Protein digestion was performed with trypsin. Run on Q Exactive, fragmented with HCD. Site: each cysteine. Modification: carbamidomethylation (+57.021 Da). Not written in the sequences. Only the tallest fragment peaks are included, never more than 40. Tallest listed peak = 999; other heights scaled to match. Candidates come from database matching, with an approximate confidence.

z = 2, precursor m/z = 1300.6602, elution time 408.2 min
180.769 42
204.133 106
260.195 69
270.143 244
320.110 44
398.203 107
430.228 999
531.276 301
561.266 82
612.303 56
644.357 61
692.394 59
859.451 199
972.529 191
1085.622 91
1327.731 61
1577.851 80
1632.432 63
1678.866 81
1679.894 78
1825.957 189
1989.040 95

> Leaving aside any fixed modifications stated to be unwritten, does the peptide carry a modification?
No, there is none to report.

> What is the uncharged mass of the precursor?
It comes to 2599.306 Da, via (m/z − 1.00728) × 2.

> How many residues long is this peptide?
Its length is 24 residues.

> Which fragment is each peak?
204.133 [y2 +GK]; 430.228 [y4 +PE]; 531.276 [y5 +T]; 644.357 [y6 +L]; 859.451 [y8 +NT]; 972.529 [y9 +L]; 1085.622 [y10 +L]; 1327.731 [y12 +EL]; 1577.851 [y14 +SY]; 1678.866 [y15 +T]; 1825.957 [y16 +F]; 1989.040 [y17 +Y]; 612.303 [b7]; 270.143 [internal PAT]; 398.203 [internal PATGA]; 561.266 [internal PATGAY]

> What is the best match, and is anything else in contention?
DVPATGAYFTSYELLLNTLTPEGK [0.99]

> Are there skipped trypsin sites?
No missed cleavages.

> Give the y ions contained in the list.
y2, y4, y5, y6, y8, y9, y10, y12, y14, y15, y16 and y17.

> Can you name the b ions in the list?
b7.

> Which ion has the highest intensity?
The m/z 430.228 peak is y4, meaning the last 4 residues (PEGK), charge 1+.